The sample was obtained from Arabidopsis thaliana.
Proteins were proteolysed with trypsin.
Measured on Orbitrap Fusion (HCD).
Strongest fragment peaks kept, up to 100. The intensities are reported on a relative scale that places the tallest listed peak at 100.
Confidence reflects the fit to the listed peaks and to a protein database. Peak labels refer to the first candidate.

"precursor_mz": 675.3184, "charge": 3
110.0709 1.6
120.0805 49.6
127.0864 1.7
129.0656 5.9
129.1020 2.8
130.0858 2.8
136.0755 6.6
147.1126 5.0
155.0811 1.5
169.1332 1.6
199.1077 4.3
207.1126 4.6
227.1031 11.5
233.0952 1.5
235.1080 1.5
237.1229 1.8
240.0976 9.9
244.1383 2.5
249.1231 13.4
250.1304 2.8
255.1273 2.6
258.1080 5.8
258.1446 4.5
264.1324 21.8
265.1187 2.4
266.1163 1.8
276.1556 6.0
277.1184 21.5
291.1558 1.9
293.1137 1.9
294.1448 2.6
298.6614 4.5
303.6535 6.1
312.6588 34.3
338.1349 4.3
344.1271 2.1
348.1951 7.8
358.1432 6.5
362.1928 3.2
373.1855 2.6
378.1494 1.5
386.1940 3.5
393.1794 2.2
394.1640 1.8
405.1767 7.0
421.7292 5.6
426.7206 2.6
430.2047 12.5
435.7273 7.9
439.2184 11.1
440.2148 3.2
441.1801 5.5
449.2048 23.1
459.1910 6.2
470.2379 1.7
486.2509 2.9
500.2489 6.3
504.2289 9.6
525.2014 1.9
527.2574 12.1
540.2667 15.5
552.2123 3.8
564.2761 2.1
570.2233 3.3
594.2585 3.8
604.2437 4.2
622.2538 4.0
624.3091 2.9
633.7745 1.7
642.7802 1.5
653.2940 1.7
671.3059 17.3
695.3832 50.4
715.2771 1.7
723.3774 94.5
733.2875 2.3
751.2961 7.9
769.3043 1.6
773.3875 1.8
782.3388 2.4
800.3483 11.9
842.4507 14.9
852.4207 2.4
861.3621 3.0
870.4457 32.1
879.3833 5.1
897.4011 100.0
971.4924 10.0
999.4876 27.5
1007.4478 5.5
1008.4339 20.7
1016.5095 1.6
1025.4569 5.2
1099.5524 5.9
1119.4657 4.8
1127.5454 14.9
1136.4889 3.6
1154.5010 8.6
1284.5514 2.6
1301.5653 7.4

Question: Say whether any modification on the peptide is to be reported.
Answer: None to report.

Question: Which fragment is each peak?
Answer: 147.11 is y1, 276.16 is y2, 439.22 is y3, 540.27 is y4, 671.31 is y5, 800.35 is y6, 897.40 is y7, 449.20 is y7^2+, 1025.46 is y8, 1154.50 is y9, 1301.57 is y10, 244.14 is b2, 373.19 is b3, 430.20 is b4, 527.26 is b5, 264.13 is b5^2+, 624.31 is b6, 312.66 is b6^2+, 723.38 is b7, 362.19 is b7^2+, 870.45 is b8, 435.73 is b8^2+, 999.49 is b9, 500.25 is b9^2+, 1127.55 is b10, 564.28 is b10^2+, 129.10 is y1-H2O, 130.09 is y1-NH3, 258.14 is y2-H2O, 653.29 is y5-H2O, 782.34 is y6-H2O, 879.38 is y7-H2O, 1007.45 is y8-H2O, 1008.43 is y8-NH3, 504.23 is y8-H2O^2+, 1136.49 is y9-H2O, 1284.55 is y10-NH3, 642.78 is y10-NH3^2+, 255.13 is b5-H2O^2+, 303.65 is b6-H2O^2+, 426.72 is b8-H2O^2+, 695.38 is a7, 842.45 is a8, 971.49 is a9, 1099.55 is a10, 127.09 is internal-GP-CO, 155.08 is internal-GP, 199.11 is internal-PE-CO, 227.10 is internal-PE, 233.10 is internal-MT, 237.12 is internal-TY-CO, 240.10 is internal-EQ-H2O, 249.12 is internal-FE-CO, 258.11 is internal-EQ, 265.12 is internal-TY, 277.12 is internal-FE, 293.11 is internal-YE, 358.14 is internal-PEM, 405.18 is internal-FEQ, 459.19 is internal-PEMT, 525.20 is internal-EMTY, 622.25 is internal-PEMTY, 751.30 is internal-PEMTYE, 120.08 is immonium F, 136.08 is immonium Y

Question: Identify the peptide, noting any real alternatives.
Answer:
- SREGPPVFEQPEMTYEK	confident

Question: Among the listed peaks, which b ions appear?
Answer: b2, b3, b4, b5, b6, b7, b8, b9 and b10.

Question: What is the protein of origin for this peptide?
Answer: Ribulose bisphosphate carboxylase/oxygenase activase, chloroplastic (RCA, P10896), residues 376 to 392; number of other genes with the same peptide: 1.